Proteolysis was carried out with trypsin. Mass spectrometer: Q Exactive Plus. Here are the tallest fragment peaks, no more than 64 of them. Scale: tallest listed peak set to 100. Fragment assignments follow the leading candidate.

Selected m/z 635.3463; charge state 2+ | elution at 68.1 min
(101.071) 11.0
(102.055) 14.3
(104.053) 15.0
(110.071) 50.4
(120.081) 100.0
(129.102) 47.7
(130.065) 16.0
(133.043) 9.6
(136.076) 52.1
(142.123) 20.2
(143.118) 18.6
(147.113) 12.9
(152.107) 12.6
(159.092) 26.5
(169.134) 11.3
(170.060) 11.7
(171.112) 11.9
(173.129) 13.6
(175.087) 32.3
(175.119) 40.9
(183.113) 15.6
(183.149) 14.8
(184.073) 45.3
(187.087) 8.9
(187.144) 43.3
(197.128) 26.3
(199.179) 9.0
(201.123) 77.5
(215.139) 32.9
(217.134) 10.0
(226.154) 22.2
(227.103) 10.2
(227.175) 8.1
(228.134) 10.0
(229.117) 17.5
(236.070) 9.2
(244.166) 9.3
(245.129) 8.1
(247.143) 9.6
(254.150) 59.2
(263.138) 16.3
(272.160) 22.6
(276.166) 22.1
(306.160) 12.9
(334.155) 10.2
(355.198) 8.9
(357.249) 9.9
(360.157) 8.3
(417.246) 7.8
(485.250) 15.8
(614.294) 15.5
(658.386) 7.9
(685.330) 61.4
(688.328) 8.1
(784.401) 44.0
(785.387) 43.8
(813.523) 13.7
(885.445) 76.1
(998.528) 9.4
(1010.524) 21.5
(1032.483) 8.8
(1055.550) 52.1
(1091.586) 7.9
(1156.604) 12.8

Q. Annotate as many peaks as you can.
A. 102.055 Imm-E | 120.081 Imm-F | 136.076 Imm-Y | 143.118 int(GL-CO) | 171.112 int(GL) | 173.129 int(TV-CO) | 175.119 y1 | 183.113 int(TV-H2O) | 187.144 a2 | 197.128 b2-H2O | 201.123 int(TV) | 215.139 b2 | 244.166 a3 | 254.150 b3-H2O | 272.160 b3 | 485.250 y3 | 614.294 y4 | 685.330 y5 | 784.401 y6 | 885.445 y7 | 998.528 y8 | 1055.550 y9 | 1156.604 y10

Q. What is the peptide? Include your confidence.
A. LTGLTVAEYFR, probability 0.99

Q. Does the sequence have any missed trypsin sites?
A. No, none.

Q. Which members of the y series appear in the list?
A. y1, y3, y4, y5, y6, y7, y8, y9 and y10.

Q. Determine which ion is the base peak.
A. The ion Imm-F accounts for m/z 120.081: the immonium ion of phenylalanine.